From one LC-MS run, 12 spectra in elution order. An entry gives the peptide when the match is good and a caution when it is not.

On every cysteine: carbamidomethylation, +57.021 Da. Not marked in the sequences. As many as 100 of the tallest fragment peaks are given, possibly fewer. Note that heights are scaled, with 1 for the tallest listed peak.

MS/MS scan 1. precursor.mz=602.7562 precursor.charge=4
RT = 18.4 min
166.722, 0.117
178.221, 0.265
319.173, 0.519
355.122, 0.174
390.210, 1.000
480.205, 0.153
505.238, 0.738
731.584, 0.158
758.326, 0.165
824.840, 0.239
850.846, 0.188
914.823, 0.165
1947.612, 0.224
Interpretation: ENEDGKEKEEENTDANADAGSR
How sure: uncertain
What each peak is: 319.173 -> y3, 390.210 -> y4, 505.238 -> y5, 480.205 -> y10-H2O 2+, 355.122 -> b3-H2O, 850.846 -> b15-H2O 2+

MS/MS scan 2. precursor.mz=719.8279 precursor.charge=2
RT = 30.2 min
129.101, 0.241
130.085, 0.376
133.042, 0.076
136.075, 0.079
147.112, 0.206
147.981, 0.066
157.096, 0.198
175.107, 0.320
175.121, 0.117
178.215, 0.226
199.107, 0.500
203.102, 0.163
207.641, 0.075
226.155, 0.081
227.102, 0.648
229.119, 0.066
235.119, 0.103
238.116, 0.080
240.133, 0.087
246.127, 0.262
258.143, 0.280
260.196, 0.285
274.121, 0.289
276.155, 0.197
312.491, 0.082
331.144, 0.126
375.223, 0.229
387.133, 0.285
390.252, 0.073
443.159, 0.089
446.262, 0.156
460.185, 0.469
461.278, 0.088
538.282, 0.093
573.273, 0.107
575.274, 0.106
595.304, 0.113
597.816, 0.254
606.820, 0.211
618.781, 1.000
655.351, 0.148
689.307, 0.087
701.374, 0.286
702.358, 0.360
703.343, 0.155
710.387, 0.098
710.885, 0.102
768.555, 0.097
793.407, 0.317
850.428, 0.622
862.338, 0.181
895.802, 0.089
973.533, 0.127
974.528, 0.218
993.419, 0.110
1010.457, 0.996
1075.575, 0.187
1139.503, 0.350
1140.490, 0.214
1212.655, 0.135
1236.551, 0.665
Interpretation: TTPECGPTGYVEK
How sure: secure
What each peak is: 147.112 -> y1, 276.155 -> y2, 375.223 -> y3, 538.282 -> y4, 595.304 -> y5, 793.407 -> y7, 850.428 -> y8, 1010.457 -> y9, 1139.503 -> y10, 1236.551 -> y11, 618.781 -> y11 2+, 203.102 -> b2, 129.101 -> y1-H2O, 130.085 -> y1-NH3, 258.143 -> y2-H2O, 175.107 -> a2, 199.107 -> internal TP, 227.102 -> internal PE, 229.119 -> internal VE, 387.133 -> internal PEC, 133.042 -> imm(C(cam)), 136.075 -> imm(Y)

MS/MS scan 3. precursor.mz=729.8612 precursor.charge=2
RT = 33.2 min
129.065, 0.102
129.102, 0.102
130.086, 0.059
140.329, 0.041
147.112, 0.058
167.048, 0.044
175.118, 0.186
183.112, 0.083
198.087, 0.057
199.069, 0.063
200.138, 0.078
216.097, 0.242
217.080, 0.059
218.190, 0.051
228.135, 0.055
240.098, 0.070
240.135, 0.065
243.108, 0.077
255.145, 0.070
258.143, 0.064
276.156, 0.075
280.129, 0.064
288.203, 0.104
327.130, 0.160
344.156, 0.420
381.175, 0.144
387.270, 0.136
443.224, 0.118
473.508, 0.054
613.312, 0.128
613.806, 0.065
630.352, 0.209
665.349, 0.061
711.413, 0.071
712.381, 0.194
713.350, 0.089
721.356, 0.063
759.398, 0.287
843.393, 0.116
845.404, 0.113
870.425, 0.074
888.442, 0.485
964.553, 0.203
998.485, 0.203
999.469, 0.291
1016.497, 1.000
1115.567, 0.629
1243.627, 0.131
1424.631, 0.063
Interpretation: TNQVQEENEVLR
How sure: secure
What each peak is: 175.118 -> y1, 288.203 -> y2, 387.270 -> y3, 630.352 -> y5, 759.398 -> y6, 888.442 -> y7, 1016.497 -> y8, 1115.567 -> y9, 1243.627 -> y10, 216.097 -> b2, 344.156 -> b3, 443.224 -> b4, 870.425 -> y7-H2O, 998.485 -> y8-H2O, 999.469 -> y8-NH3, 613.312 -> y10-H2O 2+, 613.806 -> y10-NH3 2+, 198.087 -> b2-H2O, 199.069 -> b2-NH3, 327.130 -> b3-NH3, 200.138 -> internal QV-CO, 228.135 -> internal QV, 243.108 -> internal NQ

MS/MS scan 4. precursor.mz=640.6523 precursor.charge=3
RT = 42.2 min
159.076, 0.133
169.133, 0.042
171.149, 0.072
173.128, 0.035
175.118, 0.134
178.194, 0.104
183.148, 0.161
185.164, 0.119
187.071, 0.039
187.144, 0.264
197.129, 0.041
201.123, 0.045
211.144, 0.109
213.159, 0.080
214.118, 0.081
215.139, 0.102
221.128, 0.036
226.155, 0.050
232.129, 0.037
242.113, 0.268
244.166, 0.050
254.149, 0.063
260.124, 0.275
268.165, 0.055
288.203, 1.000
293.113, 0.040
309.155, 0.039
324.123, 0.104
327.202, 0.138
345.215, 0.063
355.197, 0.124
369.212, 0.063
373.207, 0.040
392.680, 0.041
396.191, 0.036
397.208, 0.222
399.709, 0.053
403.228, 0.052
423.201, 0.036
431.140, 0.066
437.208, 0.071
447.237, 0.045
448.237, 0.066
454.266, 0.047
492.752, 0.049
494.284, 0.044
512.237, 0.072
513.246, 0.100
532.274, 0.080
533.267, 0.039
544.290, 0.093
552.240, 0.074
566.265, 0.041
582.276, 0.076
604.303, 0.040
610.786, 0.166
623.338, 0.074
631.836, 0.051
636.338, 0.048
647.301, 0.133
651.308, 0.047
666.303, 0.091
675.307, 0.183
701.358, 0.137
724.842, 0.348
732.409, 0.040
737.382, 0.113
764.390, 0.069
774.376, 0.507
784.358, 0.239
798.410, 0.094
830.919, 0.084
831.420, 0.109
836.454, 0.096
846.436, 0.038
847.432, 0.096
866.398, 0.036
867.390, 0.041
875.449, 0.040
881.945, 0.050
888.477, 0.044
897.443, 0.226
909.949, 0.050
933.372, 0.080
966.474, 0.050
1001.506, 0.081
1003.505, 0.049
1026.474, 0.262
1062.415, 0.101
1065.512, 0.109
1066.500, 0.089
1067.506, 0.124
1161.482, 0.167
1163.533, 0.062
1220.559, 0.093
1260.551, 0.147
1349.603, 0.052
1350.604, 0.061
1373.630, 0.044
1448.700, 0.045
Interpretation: TGTIVVEGHELHDEDIR
How sure: secure
What each peak is: 175.118 -> y1, 288.203 -> y2, 403.228 -> y3, 532.274 -> y4, 647.301 -> y5, 784.358 -> y6, 392.680 -> y6 2+, 897.443 -> y7, 1026.474 -> y8, 1163.533 -> y9, 582.276 -> y9 2+, 1220.559 -> y10, 610.786 -> y10 2+, 1349.603 -> y11, 675.307 -> y11 2+, 724.842 -> y12 2+, 774.376 -> y13 2+, 830.919 -> y14 2+, 909.949 -> y16 2+, 159.076 -> b2, 260.124 -> b3, 373.207 -> b4, 666.303 -> y11-H2O 2+, 242.113 -> b3-H2O, 355.197 -> b4-H2O, 454.266 -> b5-H2O, 232.129 -> a3, 345.215 -> a4, 185.164 -> internal IV-CO, 187.071 -> internal EG, 187.144 -> internal TI-CO, 197.129 -> internal TI-H2O, 213.159 -> internal IV, 215.139 -> internal TI, 423.201 -> internal VEGH, 831.420 -> y14 2+ M+1, 1350.604 -> y11 M+1

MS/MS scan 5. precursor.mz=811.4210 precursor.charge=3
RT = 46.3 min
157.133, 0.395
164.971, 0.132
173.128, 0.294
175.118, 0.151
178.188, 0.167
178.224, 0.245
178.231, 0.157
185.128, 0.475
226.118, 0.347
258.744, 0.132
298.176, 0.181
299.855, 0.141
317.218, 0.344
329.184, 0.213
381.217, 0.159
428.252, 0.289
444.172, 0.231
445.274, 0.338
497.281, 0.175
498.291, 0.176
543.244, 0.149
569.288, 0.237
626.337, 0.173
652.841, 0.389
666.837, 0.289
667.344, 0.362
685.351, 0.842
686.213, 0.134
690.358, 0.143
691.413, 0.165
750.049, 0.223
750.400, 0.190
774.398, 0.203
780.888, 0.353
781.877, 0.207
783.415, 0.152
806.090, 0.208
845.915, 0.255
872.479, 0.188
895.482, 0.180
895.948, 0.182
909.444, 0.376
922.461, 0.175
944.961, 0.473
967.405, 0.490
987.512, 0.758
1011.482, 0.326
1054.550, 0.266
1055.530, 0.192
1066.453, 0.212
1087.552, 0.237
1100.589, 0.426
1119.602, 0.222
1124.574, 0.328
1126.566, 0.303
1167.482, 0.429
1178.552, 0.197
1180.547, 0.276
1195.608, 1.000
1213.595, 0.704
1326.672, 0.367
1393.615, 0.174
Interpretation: LAAQENRPVTDHLDEQAVQGLK
How sure: probable
What each peak is: 317.218 -> y3, 445.274 -> y4, 872.479 -> y8, 987.512 -> y9, 1100.589 -> y10, 1124.574 -> y20 2+, 750.049 -> y20 3+, 185.128 -> b2, 783.415 -> b7, 1195.608 -> b11, 666.837 -> b12 2+, 780.888 -> b14 2+, 909.444 -> b16 2+, 944.961 -> b17 2+, 428.252 -> y4-NH3, 157.133 -> a2, 298.176 -> internal PVT, 444.172 -> internal DEQA, 667.344 -> b12 2+ M+1

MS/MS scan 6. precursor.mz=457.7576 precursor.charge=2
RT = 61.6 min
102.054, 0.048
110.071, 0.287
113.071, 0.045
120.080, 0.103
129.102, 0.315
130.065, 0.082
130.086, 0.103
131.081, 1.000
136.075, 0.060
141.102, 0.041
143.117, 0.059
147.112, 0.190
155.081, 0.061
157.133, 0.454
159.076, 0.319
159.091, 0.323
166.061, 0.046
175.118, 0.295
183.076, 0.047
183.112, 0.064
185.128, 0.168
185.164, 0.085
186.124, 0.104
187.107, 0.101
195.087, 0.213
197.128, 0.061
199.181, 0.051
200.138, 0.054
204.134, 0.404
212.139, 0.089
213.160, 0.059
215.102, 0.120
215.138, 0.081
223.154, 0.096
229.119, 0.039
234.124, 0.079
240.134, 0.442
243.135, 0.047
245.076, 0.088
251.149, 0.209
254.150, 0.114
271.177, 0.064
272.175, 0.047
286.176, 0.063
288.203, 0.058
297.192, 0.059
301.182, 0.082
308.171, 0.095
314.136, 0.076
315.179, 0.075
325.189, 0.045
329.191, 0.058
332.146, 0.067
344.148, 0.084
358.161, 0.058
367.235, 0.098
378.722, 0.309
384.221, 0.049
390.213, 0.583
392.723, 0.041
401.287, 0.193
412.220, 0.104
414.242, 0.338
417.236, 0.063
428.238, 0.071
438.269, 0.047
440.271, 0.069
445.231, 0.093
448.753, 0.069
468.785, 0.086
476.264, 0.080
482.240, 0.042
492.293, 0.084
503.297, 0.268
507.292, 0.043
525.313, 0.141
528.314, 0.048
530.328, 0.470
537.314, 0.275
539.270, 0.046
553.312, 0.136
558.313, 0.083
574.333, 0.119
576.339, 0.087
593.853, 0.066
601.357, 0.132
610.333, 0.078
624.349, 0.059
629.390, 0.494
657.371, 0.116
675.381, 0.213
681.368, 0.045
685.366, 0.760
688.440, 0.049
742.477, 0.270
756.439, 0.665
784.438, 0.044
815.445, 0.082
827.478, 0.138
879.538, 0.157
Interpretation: VPQTWVGK
How sure: probable
What each peak is: 147.112 -> y1, 204.134 -> y2, 815.445 -> y7, 197.128 -> b2, 325.189 -> b3, 129.102 -> y1-H2O, 130.086 -> y1-NH3, 186.124 -> y2-H2O, 187.107 -> y2-NH3, 286.176 -> y3-NH3, 297.192 -> a3, 448.753 -> precursor-H2O 2+, 159.091 -> imm(W)

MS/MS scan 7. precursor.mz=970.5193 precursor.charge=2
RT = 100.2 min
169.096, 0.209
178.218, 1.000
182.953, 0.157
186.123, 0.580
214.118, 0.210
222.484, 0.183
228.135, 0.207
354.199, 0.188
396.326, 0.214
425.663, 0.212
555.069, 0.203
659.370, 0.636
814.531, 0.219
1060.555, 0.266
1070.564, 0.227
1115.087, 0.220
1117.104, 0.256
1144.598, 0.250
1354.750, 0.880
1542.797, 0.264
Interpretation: LNETQPIDLSGLPLQSSK
How sure: uncertain
What each peak is: 659.370 -> y6, 1144.598 -> y11, 1354.750 -> y13, 228.135 -> b2

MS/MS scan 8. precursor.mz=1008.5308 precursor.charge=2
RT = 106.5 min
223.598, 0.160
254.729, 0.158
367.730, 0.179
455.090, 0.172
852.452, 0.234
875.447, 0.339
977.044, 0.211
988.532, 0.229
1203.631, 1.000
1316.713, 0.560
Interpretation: AELGTDLLSQLSLEDQKR
How sure: uncertain
What each peak is: 875.447 -> y7, 988.532 -> y8, 1203.631 -> y10, 1316.713 -> y11

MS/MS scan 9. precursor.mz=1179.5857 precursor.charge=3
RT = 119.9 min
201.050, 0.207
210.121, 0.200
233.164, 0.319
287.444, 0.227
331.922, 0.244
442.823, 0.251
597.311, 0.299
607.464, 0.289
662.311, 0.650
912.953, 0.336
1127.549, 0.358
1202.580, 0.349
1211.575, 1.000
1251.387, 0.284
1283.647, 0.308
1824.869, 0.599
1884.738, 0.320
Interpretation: LFLGDQTINLPTSGPGTPDSIEGVSQHLSPESSR
How sure: uncertain
What each peak is: 662.311 -> y6, 1127.549 -> y10, 1283.647 -> y12, 1824.869 -> y17, 912.953 -> y17 2+, 1211.575 -> y24 2+, 1202.580 -> y24-H2O 2+, 233.164 -> a2

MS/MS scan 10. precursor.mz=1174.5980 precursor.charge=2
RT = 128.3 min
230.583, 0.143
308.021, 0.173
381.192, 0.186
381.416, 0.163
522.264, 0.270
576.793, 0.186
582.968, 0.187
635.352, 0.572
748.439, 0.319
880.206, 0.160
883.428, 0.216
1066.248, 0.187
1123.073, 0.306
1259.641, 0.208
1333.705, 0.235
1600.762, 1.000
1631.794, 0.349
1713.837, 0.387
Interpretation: VDGHLLLPEDLGENVLLGCER
How sure: uncertain
What each peak is: 1600.762 -> y14, 1713.837 -> y15, 522.264 -> b5, 635.352 -> b6, 748.439 -> b7, 1259.641 -> b12

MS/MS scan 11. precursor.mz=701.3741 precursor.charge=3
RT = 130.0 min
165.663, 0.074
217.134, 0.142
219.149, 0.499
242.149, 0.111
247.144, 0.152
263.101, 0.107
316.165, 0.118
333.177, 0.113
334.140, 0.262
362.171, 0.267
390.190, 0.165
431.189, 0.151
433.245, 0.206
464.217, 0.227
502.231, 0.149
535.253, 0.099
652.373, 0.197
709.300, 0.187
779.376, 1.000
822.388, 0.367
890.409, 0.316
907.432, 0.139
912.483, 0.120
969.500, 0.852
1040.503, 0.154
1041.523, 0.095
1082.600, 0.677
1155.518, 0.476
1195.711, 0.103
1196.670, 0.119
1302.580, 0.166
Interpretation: KGPNVVGPYGLLQPFADAMK
How sure: probable
What each peak is: 464.217 -> y4, 535.253 -> y5, 779.376 -> y7, 390.190 -> y7 2+, 907.432 -> y8, 652.373 -> b7, 912.483 -> b9, 969.500 -> b10, 1082.600 -> b11, 890.409 -> y8-NH3, 242.149 -> internal LQ, 316.165 -> internal PFA, 334.140 -> internal FAD, 431.189 -> internal PFAD, 502.231 -> internal PFADA
Another precursor seems to contribute: VFDAFLNMMADK (2+), giving 247.144 -> b2, 333.177 -> y3, 362.171 -> b3, 709.300 -> y6, 822.388 -> y7, 1155.518 -> y10, 1302.580 -> y11

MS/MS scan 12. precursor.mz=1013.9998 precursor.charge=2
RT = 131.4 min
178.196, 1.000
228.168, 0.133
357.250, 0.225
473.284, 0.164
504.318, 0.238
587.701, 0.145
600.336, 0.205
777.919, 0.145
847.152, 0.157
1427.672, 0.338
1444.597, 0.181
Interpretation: KVDSAVFCLCLDDFPIK
How sure: probable
What each peak is: 357.250 -> y3, 504.318 -> y4, 1427.672 -> y11, 228.168 -> b2, 600.336 -> b6

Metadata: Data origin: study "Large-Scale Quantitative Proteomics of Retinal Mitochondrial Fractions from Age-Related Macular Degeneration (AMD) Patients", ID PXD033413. The sample was obtained from Homo sapiens. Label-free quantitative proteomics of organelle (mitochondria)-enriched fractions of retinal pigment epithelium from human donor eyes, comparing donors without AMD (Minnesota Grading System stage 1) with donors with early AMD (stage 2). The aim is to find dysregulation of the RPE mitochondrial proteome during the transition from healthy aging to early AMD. Experimental condition: material: retinal pigment epithelium, organelle-enriched fraction; clinical group: early AMD (Minnesota Grading System stage 2). Peptides were produced with trypsin as the protease. Measured on Orbitrap Fusion Lumos.